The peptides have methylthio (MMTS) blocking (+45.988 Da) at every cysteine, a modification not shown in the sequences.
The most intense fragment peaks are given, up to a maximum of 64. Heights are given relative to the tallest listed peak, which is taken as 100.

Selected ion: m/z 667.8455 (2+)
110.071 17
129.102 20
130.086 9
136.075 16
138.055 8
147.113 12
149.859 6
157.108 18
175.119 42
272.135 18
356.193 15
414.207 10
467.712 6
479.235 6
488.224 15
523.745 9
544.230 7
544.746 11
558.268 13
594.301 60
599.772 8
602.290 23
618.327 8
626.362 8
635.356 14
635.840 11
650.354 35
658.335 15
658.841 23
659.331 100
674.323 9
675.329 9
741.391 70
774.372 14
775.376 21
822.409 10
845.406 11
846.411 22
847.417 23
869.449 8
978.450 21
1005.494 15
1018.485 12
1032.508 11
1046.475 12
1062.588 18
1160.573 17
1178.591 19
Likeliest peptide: RQEVLDQYQR
Match confidence: firm
Mods: none
Formula: C56H91N19O19
Theoretical neutral mass: 1333.6739 Da
Share of listed intensity explained: 47%
Bond coverage: 8 of 9
Organism: Rattus norvegicus
Residues the ladder does not order: Q2-E3
Fragment ions: 175.119 y1; 594.301 y4; 822.409 y6; 1178.591 y9; 414.207 b3; 626.362 b5; 741.391 b6; 869.449 b7; 1032.508 b8; 1160.573 b9; 157.108 y1-H2O; 658.841 p-H2O^2; 659.331 p-NH3^2; 136.075 imm(Y)

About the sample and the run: The sample was taken from Rattus norvegicus. Proteins were proteolysed with trypsin. MS2 spectra: HCD, acquired on Orbitrap Exploris 480.